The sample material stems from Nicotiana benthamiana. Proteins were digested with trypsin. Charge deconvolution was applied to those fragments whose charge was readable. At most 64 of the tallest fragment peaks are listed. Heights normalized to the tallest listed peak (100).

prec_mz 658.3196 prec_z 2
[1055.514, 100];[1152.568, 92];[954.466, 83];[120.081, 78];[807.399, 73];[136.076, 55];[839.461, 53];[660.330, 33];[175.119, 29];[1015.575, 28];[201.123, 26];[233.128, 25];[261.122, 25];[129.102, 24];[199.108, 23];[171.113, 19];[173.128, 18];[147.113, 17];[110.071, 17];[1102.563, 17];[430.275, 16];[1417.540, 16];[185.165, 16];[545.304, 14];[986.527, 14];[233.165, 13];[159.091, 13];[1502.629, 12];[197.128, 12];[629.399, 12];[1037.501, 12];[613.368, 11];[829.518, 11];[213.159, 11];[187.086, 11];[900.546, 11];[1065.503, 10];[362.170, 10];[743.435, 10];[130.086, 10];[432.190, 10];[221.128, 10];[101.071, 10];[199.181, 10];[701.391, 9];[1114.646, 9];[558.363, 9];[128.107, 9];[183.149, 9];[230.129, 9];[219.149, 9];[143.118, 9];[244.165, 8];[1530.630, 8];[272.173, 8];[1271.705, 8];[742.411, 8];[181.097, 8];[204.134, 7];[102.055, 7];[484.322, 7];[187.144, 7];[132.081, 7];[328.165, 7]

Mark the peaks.
mz,ion
120.08,imm F
136.08,imm Y
171.11,int(PT-CO)
175.12,y1
181.10,int(PT-H2O)
199.11,int(PT)
233.13,a2
261.12,b2
362.17,b3
430.28,y4
545.30,y5
660.33,y6
807.40,y7
954.47,y8
1037.50,y9-H2O
1055.51,y9
1152.57,y10

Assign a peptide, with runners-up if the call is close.
YPTFFDDIAAR (0.99)

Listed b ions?
b2 and b3.

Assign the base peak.
The signal at m/z 1055.514 corresponds to y9, namely the last 9 residues (TFFDDIAAR), charge 1+.